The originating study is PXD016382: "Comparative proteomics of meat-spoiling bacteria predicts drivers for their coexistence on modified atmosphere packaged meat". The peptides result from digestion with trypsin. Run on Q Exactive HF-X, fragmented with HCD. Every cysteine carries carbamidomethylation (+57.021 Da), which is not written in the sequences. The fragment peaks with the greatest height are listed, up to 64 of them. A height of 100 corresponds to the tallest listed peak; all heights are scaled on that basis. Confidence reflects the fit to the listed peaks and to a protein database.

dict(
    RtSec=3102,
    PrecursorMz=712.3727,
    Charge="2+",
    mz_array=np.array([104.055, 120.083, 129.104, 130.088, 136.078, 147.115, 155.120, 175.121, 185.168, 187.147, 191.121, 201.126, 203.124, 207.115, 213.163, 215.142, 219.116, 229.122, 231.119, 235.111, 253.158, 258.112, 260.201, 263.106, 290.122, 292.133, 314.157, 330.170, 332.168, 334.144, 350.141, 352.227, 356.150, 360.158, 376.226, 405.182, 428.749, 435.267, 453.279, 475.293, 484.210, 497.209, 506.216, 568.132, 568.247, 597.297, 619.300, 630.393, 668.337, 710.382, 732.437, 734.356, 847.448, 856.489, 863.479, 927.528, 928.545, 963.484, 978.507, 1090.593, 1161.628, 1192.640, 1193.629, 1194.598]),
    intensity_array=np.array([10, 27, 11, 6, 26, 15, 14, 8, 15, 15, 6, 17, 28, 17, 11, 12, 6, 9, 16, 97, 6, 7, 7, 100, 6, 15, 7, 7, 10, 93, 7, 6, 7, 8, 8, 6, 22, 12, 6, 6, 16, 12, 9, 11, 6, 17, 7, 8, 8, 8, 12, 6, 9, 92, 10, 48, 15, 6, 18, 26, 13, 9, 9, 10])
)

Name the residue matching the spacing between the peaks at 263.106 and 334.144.
The interval measures 71.038 and matches alanine (A), residue mass 71.037.

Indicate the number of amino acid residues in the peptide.
Number of residues: 12.

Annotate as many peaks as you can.
imm F = 120.08 | y1-H2O = 129.10 | y1-NH3 = 130.09 | imm Y = 136.08 | y1 = 147.12 | internal FA-CO = 191.12 | internal FA = 219.12 | a2 = 235.11 | internal EQ = 258.11 | y2 = 260.20 | b2 = 263.11 | b3 = 334.14 | internal PEE = 356.15 | y7(2+) = 428.75 | internal PEEQ = 484.21 | b4 = 497.21 | b5 = 568.25 | internal PEEQI = 597.30 | y5 = 630.39 | internal PEEQIL = 710.38 | y7 = 856.49 | y8 = 927.53 | y9 = 1090.59 | y10 = 1161.63

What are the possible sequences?
1. DFAYAPEEQILK 0.99

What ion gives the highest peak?
For m/z 263.106, the assignment is b2: the first 2 residues (DF), charge 1+.

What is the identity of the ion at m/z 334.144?
m/z 334.144 is b3: the first 3 residues (DFA), charge 1+.

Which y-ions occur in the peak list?
y1, y2, y5, y7, y8, y9 and y10.

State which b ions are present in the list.
b2, b3, b4 and b5.